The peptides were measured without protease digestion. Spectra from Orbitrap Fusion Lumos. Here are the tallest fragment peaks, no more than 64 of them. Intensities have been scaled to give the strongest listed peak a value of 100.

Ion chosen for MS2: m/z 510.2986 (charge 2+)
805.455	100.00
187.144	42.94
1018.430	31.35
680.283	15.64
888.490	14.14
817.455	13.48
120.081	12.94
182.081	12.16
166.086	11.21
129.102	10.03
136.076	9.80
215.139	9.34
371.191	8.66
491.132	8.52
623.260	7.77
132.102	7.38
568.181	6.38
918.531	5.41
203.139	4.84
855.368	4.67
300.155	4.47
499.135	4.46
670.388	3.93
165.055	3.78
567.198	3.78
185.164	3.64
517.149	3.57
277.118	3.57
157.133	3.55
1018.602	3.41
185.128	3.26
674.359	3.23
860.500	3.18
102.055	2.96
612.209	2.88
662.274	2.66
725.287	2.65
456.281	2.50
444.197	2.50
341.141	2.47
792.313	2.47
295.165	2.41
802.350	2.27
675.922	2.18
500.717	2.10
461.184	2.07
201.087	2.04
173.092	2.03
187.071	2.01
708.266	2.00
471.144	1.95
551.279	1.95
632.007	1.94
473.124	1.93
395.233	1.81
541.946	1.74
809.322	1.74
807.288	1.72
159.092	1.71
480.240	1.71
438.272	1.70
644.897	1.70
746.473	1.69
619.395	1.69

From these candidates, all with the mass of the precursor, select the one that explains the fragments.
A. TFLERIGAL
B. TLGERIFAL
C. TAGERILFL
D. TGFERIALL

Option B: TLGERIFAL. Matched ions (b and y): 5 for A, 9 for B, 4 for C and 3 for D.

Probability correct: 0.99
Annotation:
  102.055 Imm-E
  120.081 Imm-F
  132.102 y1
  185.128 y2-H2O
  187.071 int. GE
  187.144 a2
  203.139 y2
  215.139 b2
  300.155 int. LGE
  619.395 y5
  670.388 b6
  805.455 y7
  817.455 b7
  860.500 a8
  888.490 b8
  918.531 y8